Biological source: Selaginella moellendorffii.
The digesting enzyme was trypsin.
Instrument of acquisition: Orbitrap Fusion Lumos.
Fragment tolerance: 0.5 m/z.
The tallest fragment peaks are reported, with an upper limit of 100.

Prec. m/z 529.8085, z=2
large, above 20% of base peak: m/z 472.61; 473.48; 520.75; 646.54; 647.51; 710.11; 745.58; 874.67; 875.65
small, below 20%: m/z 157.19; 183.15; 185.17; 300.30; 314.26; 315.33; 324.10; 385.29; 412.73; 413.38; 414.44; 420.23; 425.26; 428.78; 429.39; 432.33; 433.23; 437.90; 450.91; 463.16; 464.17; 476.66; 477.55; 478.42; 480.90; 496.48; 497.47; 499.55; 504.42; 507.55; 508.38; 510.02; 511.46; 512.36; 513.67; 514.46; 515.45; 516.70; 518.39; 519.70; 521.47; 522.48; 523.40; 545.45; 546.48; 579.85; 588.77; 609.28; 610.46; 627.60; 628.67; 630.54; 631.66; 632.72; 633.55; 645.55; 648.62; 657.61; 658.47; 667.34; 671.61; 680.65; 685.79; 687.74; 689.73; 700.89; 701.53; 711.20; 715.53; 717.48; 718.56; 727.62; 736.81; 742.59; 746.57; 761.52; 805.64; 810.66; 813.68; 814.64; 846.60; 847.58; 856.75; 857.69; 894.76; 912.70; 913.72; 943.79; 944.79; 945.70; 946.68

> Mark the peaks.
157.19 = a2 | 185.17 = b2 | 300.30 = y3-NH3 | 314.26 = b3 | 385.29 = a4 | 413.38 = b4 | 432.33 = y4 | 433.23 = y4 iso1 | 437.90 = y8++ | 496.48 = b5-H2O | 514.46 = b5 | 520.75 = parent-H2O++ | 545.45 = y5 | 546.48 = y5 iso1 | 646.54 = y6 | 647.51 = y6 iso1 | 742.59 = b7 | 745.58 = y7 | 746.57 = y7 iso1 | 874.67 = y8 | 875.65 = y8 iso1 | 912.70 = b9 | 913.72 = b9 iso1 | 945.70 = y9 | 946.68 = y9 iso1

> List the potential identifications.
LAEVTLDAVK 99%

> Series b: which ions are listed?
b2, b3, b4, b5, b7 and b9.

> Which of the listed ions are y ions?
y4, y5, y6, y7, y8 and y9.

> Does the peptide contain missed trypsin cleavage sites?
There are none.